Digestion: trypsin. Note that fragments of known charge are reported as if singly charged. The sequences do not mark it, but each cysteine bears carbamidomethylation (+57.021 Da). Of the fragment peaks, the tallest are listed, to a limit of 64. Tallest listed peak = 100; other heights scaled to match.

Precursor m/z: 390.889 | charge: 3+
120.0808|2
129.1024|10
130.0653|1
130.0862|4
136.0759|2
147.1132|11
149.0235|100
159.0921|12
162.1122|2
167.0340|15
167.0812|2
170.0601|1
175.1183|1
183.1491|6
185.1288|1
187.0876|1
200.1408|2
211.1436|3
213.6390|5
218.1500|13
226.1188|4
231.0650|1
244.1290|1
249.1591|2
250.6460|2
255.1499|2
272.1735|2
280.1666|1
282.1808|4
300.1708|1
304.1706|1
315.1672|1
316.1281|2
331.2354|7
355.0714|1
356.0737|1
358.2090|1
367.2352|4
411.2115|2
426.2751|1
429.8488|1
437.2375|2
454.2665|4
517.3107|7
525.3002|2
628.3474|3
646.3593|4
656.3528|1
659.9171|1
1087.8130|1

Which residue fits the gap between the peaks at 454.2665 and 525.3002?
They sit 71.0337 apart, and that matches alanine (A) (residue mass 71.0371).

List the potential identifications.
1) DKPIAEWLAK: very high

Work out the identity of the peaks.
y1-H2O = 129.1024 | y1-NH3 = 130.0862 | y1 = 147.1132 | imm(W) = 159.0921 | y2-H2O = 200.1408 | y2 = 218.1500 | b2-H2O = 226.1188 | b2 = 244.1290 | y4-NH3^2 = 250.6460 | int(PIA) = 282.1808 | y5-NH3^2 = 315.1672 | y3 = 331.2354 | b4-NH3 = 437.2375 | b4 = 454.2665 | y4 = 517.3107 | b5 = 525.3002 | y5-H2O = 628.3474 | y5 = 646.3593

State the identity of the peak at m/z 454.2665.
m/z: 454.2665 | Ion: b4 | Description: the first 4 residues (DKPI), charge 1+

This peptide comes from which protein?
Phosphatidylinositol 4-phosphate 3-kinase C2 domain-containing subunit alpha isoform X1 (LOC118263246, A0A9R0EFQ0, Spodoptera frugiperda), residues 1346 to 1355 (other genes whose proteins hold it: 2).

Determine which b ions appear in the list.
b2, b4 and b5.